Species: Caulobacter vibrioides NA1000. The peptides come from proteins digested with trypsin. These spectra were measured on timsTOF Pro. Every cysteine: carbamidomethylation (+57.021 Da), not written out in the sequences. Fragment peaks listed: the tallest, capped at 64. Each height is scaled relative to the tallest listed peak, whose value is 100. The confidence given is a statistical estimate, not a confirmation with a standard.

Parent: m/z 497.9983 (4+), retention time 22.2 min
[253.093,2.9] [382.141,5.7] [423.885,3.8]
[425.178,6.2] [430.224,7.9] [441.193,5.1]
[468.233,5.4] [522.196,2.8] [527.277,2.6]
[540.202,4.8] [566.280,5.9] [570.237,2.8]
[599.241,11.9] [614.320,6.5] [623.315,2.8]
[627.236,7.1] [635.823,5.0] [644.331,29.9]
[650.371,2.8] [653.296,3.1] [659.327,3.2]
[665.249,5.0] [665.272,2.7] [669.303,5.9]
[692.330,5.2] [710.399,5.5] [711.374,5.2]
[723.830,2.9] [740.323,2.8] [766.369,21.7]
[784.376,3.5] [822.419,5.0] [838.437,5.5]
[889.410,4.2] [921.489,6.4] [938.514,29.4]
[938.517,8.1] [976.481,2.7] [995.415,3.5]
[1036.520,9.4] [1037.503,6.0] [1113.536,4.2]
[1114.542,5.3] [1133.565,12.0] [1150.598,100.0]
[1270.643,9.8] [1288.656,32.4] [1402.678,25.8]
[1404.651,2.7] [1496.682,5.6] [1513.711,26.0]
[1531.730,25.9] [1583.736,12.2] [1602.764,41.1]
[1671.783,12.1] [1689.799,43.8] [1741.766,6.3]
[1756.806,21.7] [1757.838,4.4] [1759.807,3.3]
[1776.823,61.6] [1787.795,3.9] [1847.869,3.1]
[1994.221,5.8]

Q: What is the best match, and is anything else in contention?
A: VLSSAEDHPDVEELHRR, 0.99

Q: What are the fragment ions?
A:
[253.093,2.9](int DH) [382.141,5.7](unknown) [423.885,3.8](unknown)
[425.178,6.2](unknown) [430.224,7.9](unknown) [441.193,5.1](unknown)
[468.233,5.4](y11^3) [522.196,2.8](unknown) [527.277,2.6](y8^2)
[540.202,4.8](unknown) [566.280,5.9](unknown) [570.237,2.8](unknown)
[599.241,11.9](unknown) [614.320,6.5](unknown) [623.315,2.8](unknown)
[627.236,7.1](unknown) [635.823,5.0](y10-17^2) [644.331,29.9](y10^2)
[650.371,2.8](unknown) [653.296,3.1](unknown) [659.327,3.2](unknown)
[665.249,5.0](unknown) [665.272,2.7](unknown) [669.303,5.9](unknown)
[692.330,5.2](unknown) [710.399,5.5](y5) [711.374,5.2](unknown)
[723.830,2.9](unknown) [740.323,2.8](unknown) [766.369,21.7](y12^2)
[784.376,3.5](unknown) [822.419,5.0](y6-17) [838.437,5.5](unknown)
[889.410,4.2](unknown) [921.489,6.4](y7-17) [938.514,29.4](unknown)
[938.517,8.1](y7) [976.481,2.7](unknown) [995.415,3.5](unknown)
[1036.520,9.4](y8-17) [1037.503,6.0](unknown) [1113.536,4.2](unknown)
[1114.542,5.3](unknown) [1133.565,12.0](y9-17) [1150.598,100.0](y9)
[1270.643,9.8](y10-17) [1288.656,32.4](unknown) [1402.678,25.8](y11)
[1404.651,2.7](unknown) [1496.682,5.6](unknown) [1513.711,26.0](y12-18)
[1531.730,25.9](y12) [1583.736,12.2](unknown) [1602.764,41.1](y13)
[1671.783,12.1](y14-18) [1689.799,43.8](y14) [1741.766,6.3](unknown)
[1756.806,21.7](unknown) [1757.838,4.4](unknown) [1759.807,3.3](y15-17)
[1776.823,61.6](y15) [1787.795,3.9](unknown) [1847.869,3.1](unknown)
[1994.221,5.8](unknown)

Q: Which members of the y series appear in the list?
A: y5, y7, y8, y9, y10, y11, y12, y13, y14 and y15.

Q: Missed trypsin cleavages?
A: Count: 1. Location: after R16.

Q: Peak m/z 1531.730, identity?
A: m/z 1531.730 corresponds to y12, i.e. the last 12 residues (EDHPDVEELHRR), charge 1+.